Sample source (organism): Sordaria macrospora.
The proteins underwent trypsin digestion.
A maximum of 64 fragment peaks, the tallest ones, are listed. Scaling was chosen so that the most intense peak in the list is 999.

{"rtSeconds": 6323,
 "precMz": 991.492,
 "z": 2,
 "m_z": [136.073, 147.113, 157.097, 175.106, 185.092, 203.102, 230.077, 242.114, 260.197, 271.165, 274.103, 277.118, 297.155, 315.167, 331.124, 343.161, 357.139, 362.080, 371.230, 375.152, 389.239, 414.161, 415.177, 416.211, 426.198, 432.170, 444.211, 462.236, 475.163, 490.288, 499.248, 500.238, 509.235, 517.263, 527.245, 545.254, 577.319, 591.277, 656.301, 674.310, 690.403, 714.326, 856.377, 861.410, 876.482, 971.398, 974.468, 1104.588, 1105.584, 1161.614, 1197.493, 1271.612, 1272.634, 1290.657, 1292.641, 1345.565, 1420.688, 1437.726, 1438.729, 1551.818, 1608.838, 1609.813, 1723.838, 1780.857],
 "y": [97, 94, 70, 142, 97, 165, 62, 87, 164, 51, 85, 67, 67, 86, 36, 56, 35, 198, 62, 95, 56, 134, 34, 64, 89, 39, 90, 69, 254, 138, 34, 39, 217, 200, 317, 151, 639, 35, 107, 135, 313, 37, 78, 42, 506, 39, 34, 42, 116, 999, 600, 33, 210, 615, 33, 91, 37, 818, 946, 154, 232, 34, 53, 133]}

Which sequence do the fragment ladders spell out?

The precursor ion at m/z 991.492 carries charge 2+, so its neutral mass is 1980.969 Da.

y ladder as read from the C-terminus, with water plus a proton (19.018) as the base:
y1 147.113: +128.095 = K
y2 260.197: +113.084 = L/I
y3 389.239: +129.042 = E
y4 490.288: +101.049 = T
y5 577.319: +87.031 = S
y6 690.403: +113.084 = L/I
y7 876.482: +186.079 = W
y9 1104.588: +228.106 = possibly D + L/I, or E + V, or M + P
y10 1161.614: +57.026 = G
y11 1290.657: +129.043 = E
y12 1437.726: +147.069 = F
Whole peptide (MH+) minus the last y ion: 544.25 = a stretch of undetermined residues

The b ions, taken from the N-terminus, build up from a proton (1.007):
b2 203.102: +202.095 = possibly A + M, or T + T
b4 375.152: +172.050 = possibly D + G
b5 432.170: +57.018 = G
b6 545.254: +113.084 = L/I

Together the steps give {202.095}{172.050}GLFEG{228.106}WLSTELK, with each open stretch written as its mass. L stands for leucine or isoleucine, which have the same mass.

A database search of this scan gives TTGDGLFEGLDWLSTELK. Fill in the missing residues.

TT accounts for the 202.095 gap (calc. 202.095).
GD accounts for the 172.050 gap (calc. 172.048).
LD accounts for the 228.106 gap (calc. 228.111).
Whole peptide: calculated 1980.968 Da, measured 1980.969.

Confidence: high
Labelled peaks: 147.113 -> y1; 175.106 -> a2; 185.092 -> b2-H2O; 203.102 -> b2; 230.077 -> int(GDG); 242.114 -> b3-H2O; 260.197 -> y2; 274.103 -> int(TGD); 277.118 -> int(FE); 331.124 -> int(TGDG); 343.161 -> int(GDGL); 357.139 -> b4-H2O; 371.230 -> y3-H2O; 375.152 -> b4; 389.239 -> y3; 414.161 -> b5-H2O; 432.170 -> b5; 490.288 -> y4; 517.263 -> a6; 527.245 -> b6-H2O; 545.254 -> b6; 577.319 -> y5; 674.310 -> b7-H2O; 690.403 -> y6; 876.482 -> y7; 1104.588 -> y9; 1161.614 -> y10; 1290.657 -> y11; 1420.688 -> y12-NH3; 1437.726 -> y12; 1438.729 -> y12 isotope